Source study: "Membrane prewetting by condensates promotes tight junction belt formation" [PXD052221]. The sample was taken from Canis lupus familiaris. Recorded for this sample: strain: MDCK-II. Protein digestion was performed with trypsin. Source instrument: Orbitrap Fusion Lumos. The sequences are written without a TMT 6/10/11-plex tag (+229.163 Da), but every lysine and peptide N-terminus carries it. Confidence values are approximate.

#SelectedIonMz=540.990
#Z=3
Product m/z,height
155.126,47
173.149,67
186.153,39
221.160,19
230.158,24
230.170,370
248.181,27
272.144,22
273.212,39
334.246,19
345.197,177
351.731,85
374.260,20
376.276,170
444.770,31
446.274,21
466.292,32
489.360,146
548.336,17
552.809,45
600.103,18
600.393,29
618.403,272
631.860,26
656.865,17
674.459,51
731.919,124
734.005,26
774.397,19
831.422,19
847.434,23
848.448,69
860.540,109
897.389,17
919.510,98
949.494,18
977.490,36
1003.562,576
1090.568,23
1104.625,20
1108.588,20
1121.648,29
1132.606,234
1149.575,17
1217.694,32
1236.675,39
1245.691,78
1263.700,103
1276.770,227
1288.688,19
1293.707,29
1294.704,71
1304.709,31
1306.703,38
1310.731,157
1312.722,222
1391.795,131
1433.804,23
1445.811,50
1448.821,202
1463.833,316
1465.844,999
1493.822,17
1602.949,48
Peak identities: 376.28 is y_1 +K; 489.36 is y_2 +L; 618.40 is y_3 +E; 919.51 is y_5 +WD; 1276.77 is y_6 +K; 345.20 is b_1 +D; 351.73 is b_2 2+ +K; 444.77 is b_3 2+ +W; 1003.56 is b_4 +D; 1132.61 is b_5 +E; 1245.69 is b_6 +L; 600.39 is y_3-H2O; 674.46 is a_2; 860.54 is a_3; 1217.69 is a_6; 230.17 is cleaved tag
Best match: DKWDELK
Est. probability: 0.99
Intensity explained: 44% | Cleavages seen: 6 of 6 | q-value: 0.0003